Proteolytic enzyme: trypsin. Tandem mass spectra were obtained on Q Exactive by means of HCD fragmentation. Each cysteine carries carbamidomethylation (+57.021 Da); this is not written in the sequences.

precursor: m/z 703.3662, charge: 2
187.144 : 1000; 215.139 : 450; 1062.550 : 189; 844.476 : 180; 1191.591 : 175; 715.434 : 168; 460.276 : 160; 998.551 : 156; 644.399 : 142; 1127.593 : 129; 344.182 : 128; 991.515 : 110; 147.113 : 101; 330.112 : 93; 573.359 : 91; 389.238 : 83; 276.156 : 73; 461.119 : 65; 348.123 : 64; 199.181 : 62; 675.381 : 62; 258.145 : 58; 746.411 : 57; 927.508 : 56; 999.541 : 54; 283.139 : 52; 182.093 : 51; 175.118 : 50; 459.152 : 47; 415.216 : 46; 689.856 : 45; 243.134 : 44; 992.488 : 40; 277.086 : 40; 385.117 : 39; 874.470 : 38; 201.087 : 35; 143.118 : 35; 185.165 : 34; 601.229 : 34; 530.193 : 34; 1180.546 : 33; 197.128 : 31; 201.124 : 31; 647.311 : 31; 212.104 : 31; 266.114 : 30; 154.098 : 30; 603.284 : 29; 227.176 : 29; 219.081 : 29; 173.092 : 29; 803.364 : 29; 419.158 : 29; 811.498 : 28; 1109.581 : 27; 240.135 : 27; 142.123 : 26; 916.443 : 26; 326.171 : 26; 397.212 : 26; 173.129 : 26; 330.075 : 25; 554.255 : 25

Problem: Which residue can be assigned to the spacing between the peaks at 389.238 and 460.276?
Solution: The interval measures 71.038 and matches alanine (A), residue mass 71.037.

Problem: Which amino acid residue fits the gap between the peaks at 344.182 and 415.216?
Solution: The observed gap, 71.034, agrees with the residue mass of alanine (A), 71.037.

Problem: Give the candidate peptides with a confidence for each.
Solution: TLEAM(+15.99)EAALALEK (confidence 99%)

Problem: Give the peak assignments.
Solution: 147.113 -> y1 | 276.156 -> y2 | 389.238 -> y3 | 460.276 -> y4 | 573.359 -> y5 | 644.399 -> y6 | 715.434 -> y7 | 844.476 -> y8 | 991.515 -> y9 | 1062.550 -> y10 | 1191.591 -> y11 | 215.139 -> b2 | 344.182 -> b3 | 415.216 -> b4 | 258.145 -> y2-18 | 927.508 -> y9-64 | 998.551 -> y10-64 | 1127.593 -> y11-64 | 197.128 -> b2-18 | 326.171 -> b3-18 | 397.212 -> b4-18 | 187.144 -> a2 | 173.092 -> EA-28 internal | 201.087 -> EA internal | 219.081 -> AM(+15.99) internal | 243.134 -> LE internal | 277.086 -> M(+15.99)E internal | 330.112 -> EAM(+15.99)-18 internal | 348.123 -> EAM(+15.99) internal | 419.158 -> AM(+15.99)EA internal

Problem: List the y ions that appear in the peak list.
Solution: y1, y2, y3, y4, y5, y6, y7, y8, y9, y10 and y11.

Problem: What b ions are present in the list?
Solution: b2, b3 and b4.